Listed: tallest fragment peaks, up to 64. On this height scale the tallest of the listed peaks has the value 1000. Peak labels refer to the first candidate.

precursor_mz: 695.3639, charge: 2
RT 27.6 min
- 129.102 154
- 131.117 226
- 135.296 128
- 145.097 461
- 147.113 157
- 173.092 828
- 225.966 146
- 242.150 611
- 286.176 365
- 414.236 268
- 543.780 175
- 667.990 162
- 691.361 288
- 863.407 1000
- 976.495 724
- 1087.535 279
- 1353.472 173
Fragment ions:
863.41,y8
173.09,b2
976.50,y9
242.15,int LQ
145.10,a2
286.18,b3
691.36,y6
1087.54,y10-NH3
414.24,b4
543.78,y10-H2O++
147.11,y1
129.10,y1-H2O
First choice: TALQIGDSLNTEK - confident
Matched intensity: 86%
Bonds covered: 6 of 12
Organism: Homo sapiens
Neutral mass: 1388.713 Da
Order not shown by the fragments: T1-A2, G6-D7, S8-E12

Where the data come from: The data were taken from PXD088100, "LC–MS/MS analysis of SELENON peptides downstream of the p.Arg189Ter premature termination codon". Species: Homo sapiens. Sample details: strain: HEK293; material: cultured cells; genotype: expressing wild-type SELENON (FLAG-tagged); treatment: sodium selenite; dose: 1 µM; extract: whole-cell lysate, gel-separated. Proteins were cut into peptides with trypsin. Precursors were fragmented using HCD; instrument: Q Exactive.